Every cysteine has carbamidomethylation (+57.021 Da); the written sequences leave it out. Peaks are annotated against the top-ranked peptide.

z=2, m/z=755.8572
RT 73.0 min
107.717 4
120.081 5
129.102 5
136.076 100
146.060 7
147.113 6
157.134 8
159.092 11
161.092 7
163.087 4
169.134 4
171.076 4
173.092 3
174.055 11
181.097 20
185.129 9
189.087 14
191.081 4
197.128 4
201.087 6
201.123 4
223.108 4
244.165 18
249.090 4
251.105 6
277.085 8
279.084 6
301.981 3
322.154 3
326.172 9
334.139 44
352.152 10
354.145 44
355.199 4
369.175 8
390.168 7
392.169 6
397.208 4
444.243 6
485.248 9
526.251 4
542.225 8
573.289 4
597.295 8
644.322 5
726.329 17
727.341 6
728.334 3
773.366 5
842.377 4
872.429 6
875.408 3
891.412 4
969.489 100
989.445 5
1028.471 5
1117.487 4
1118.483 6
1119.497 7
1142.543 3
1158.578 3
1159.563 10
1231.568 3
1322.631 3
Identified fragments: 147.113 is y1 | 244.165 is y2 | 444.243 is y4 | 573.289 is y5 | 644.322 is y6 | 773.366 is y7 | 872.429 is y8 | 969.489 is y9 | 485.248 is y9^2+ | 1159.563 is y10 | 1322.631 is y11 | 189.087 is b2 | 352.152 is b3 | 542.225 is b4 | 129.102 is y1-H2O | 355.199 is y3-H2O | 1142.543 is y10-NH3 | 171.076 is b2-H2O | 334.139 is b3-H2O | 161.092 is a2 | 169.134 is internal-PV-CO | 173.092 is internal-EA-CO | 197.128 is internal-PV | 201.087 is internal-EA | 326.172 is internal-PVE | 354.145 is internal-YW(+3.99) | 397.208 is internal-PVEA | 526.251 is internal-PVEAE | 136.076 is immonium Y | 159.092 is immonium W
Assignment: TSYW(+3.99)PVEAEAEPK
P(correct): 90%
PTMs: oxidation to kynurenine on W4
Elemental formula: C68H99N15O24
Calculated monoisotopic mass: 1509.6987 Da
Mass error: +0.7 ppm
Bonds covered: 10 of 12
Precursor neutral mass: 1509.700 Da
Order taken from the database: T1-S2, A10-E11

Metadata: The specimen is from Arabidopsis thaliana. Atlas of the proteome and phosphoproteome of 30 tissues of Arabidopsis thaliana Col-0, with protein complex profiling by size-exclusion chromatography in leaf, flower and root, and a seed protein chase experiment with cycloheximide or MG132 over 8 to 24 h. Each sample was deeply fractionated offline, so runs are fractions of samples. Sample conditions: strain: Columbia-0; genotype: wild type. Proteolysis: trypsin. The spectra come from Q Exactive HF, and fragmentation was by HCD.